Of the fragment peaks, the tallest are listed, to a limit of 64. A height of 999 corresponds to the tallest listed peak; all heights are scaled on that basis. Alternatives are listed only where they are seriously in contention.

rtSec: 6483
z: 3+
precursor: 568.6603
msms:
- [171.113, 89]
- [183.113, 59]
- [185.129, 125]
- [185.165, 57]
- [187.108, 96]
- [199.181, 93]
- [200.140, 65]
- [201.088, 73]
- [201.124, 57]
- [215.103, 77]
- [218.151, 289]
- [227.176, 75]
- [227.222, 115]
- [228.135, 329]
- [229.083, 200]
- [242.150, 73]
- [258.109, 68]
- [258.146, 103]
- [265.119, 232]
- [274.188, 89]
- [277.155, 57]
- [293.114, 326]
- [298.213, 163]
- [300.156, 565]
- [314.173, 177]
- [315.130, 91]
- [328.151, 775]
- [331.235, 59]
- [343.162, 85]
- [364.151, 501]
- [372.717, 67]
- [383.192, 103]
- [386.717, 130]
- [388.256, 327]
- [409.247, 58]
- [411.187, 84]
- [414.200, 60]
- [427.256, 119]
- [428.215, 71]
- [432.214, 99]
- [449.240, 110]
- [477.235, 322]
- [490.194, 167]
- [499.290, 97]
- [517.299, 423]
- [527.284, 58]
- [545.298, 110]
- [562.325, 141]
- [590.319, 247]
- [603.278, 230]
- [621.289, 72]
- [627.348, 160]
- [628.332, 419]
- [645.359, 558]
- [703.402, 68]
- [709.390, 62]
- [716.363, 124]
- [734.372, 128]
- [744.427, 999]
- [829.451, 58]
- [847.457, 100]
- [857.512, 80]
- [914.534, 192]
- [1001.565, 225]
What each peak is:
218.151  y2
331.235  y3
388.256  y4
517.299  y5
645.359  y6
744.427  y7
372.717  y7^2
857.512  y8
914.534  y9
1001.565  y10
293.114  b2
364.151  b3
477.235  b4
590.319  b5
703.402  b6
847.457  b8
200.140  y2-18
201.124  y2-17
499.290  y5-18
627.348  y6-18
628.332  y6-17
829.451  b8-18
265.119  a2
449.240  a4
562.325  a5
171.113  internal-GI
185.129  internal-AL
199.181  internal-LL-28
201.088  internal-EA
227.176  internal-LL
228.135  internal-VQ
242.150  internal-GLA
258.109  internal-QE
258.146  internal-LSG
298.213  internal-ALL
300.156  internal-EGL
314.173  internal-EAL
315.130  internal-QEG
414.200  internal-VQEG
427.256  internal-EALL
428.215  internal-QEGL
Putative IDs:
1. YEALLLSGIVQEGLAK: 0.99
Modifications: none; Molecular formula: C78H130N18O24; Calculated monoisotopic mass: 1702.9505 Da; Precursor mass error: +5.0 ppm; Matched intensity: 73%; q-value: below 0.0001; From protein: Vitellogenin 2 (vtg2, Q1MTC4); Organism: Danio rerio; Neutral mass: 1702.959 Da; Stretches of unproven order: Y1-E2, A15-K16

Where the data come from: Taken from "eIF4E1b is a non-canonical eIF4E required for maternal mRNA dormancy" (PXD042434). The sample material stems from Danio rerio. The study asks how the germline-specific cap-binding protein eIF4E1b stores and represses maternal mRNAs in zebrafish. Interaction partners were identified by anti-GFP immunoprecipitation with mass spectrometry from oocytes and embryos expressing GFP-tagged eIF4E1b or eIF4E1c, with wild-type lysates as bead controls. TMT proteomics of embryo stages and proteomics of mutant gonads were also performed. The digesting enzyme was trypsin. MS2 fragmentation method: HCD.